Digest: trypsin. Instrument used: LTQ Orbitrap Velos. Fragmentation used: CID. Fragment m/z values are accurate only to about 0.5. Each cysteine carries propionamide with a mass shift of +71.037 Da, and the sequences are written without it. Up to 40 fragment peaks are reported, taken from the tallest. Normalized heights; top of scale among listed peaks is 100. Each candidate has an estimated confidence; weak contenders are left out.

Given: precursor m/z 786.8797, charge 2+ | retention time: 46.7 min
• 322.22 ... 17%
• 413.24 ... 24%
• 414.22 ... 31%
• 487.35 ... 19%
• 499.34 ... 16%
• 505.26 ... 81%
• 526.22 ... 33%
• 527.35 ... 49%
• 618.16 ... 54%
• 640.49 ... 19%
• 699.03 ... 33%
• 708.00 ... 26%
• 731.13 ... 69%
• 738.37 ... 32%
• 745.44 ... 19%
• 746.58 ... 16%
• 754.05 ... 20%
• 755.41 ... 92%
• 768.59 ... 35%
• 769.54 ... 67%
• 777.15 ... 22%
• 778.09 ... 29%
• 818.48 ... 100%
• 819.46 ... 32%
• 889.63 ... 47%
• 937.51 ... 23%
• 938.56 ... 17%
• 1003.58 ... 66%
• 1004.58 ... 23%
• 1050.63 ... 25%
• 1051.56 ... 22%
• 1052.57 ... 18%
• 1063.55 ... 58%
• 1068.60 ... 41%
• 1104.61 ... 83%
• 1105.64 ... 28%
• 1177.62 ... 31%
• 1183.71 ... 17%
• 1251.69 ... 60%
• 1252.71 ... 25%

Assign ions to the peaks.
505.26 is y4, 818.48 is y7 +SLI, 889.63 is y8 +A, 1003.58 is y9 +N, 1104.61 is y10 +T, 1251.69 is y11 +F, 708.00 is y12++ +Y, 322.22 is b3 +TGY, 755.41 is b7, 1068.60 is b10 +SLI, 1183.71 is b11 +D, 487.35 is y4-H2O, 738.37 is b7-NH3, 937.51 is b9-H2O, 1050.63 is b10-H2O, 778.09 is precursor-H2O++, 819.46 is y7 isotope, 938.56 is b9-H2O isotope, 1004.58 is y9 isotope, 1105.64 is y10 isotope, 1252.71 is y11 isotope

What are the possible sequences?
TGYFTNASLIDENK, 0.99

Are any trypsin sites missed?
None were missed.

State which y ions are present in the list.
y4, y7, y8, y9, y10, y11 and y12.